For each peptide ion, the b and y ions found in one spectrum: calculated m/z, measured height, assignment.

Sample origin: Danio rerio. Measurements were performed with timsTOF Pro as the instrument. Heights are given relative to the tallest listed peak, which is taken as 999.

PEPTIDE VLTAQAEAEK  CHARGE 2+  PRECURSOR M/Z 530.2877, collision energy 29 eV
314.207	583	b3
347.193	187	y3
547.272	999	y5
675.331	770	y6
746.368	250	y7
847.416	937	y8
960.500	187	y9

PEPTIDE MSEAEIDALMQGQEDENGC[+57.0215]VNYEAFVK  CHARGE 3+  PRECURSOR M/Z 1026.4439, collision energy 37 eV
246.181	500	y2
348.122	604	b3
393.250	529	y3
419.159	999	b4
464.287	641	y4
485.256	559	y8++
548.202	745	b5
565.271	395	y9++
593.329	470	y5
593.782	365	y10++
650.803	253	y11++
661.286	75	b6
715.324	552	y12++
756.393	425	y6
772.838	679	y13++
776.313	216	b7
837.359	246	y14++
847.350	500	b8
870.436	581	y7
901.388	75	y15++
929.899	343	y16++
960.434	336	b9
969.504	67	y8
993.929	239	y17++
1059.449	790	y18++
1091.475	67	b10
1115.991	239	y19++
1129.535	410	y9
1151.509	380	y20++
1186.556	82	y10
1209.023	253	y21++
1219.533	186	b11
1265.565	67	y22++
1276.555	157	b12
1300.599	320	y11
1330.086	82	y23++
1544.669	164	y13

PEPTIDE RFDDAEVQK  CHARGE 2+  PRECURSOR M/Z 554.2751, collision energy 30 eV
275.171	108	y2
304.177	50	b2
374.240	176	y3
419.204	188	b3
503.282	110	y4
534.231	625	b4
574.320	85	y5
605.268	387	b5
689.346	27	y6
734.310	999	b6
804.373	23	y7
833.379	442	b7
951.442	44	y8
961.437	238	b8

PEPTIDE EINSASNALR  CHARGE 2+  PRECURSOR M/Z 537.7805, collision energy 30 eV
288.203	165	y2
357.177	22	b3
359.240	98	y3
444.209	61	b4
473.283	122	y4
560.315	999	y5
602.278	22	b6
631.352	284	y6
718.384	400	y7
832.427	601	y8

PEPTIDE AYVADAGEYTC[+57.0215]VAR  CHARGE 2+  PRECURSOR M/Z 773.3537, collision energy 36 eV
235.108	686	b2
246.156	541	y2
334.176	999	b3
345.224	385	y3
405.213	337	b4
505.255	144	y4
520.240	397	b5
591.277	397	b6
606.303	710	y5
648.299	241	b7
769.366	518	y6
777.341	337	b8
898.409	638	y7
940.405	253	b9
955.430	541	y8
1026.467	566	y9
1041.452	518	b10
1141.494	108	y10
1212.531	518	y11
1311.600	120	y12